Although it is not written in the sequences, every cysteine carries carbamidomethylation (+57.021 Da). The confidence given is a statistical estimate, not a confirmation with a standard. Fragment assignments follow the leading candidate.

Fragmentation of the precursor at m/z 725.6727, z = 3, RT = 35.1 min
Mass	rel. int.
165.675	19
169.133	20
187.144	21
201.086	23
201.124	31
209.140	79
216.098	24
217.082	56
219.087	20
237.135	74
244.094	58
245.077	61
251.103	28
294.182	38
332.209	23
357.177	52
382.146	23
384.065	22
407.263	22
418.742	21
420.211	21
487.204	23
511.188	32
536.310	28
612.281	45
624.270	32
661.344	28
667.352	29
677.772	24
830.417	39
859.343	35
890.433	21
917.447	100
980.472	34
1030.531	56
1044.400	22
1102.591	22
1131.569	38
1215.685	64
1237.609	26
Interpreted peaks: 917.45 y7, 245.08 b2, 217.08 a2, 1030.53 y8, 830.42 y6, 294.18 y2, 1131.57 y9, 859.34 b7, 511.19 SYME internal, 667.35 y5, 536.31 y4, 382.15 SYM internal, 487.20 b8++, 407.26 y3
Peptide: DEENKENNATLSYMELFK - secure, 99%
Modified residues: none; Calculated mass: 2173.9838 Da; Intensity explained: 40%; Bonds covered: 11 of 17; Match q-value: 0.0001; Neutral mass: 2173.996 Da; Order taken from the database: D1-E2, E3-N7, F17-K18

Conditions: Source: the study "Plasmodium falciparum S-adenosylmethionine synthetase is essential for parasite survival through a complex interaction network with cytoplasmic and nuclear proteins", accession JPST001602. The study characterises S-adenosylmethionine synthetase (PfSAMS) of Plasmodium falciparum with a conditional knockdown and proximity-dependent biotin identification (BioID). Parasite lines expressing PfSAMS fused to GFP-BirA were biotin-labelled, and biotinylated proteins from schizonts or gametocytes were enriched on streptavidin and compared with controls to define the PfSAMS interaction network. Sample details: organism: Plasmodium falciparum; strain: NF54; extract: streptavidin pull-down of biotinylated proteins; method: nanoLC-MS/MS Orbitrap Exploris 480 DDA positive mode. Digested with trypsin. Which fragmentation method? HCD.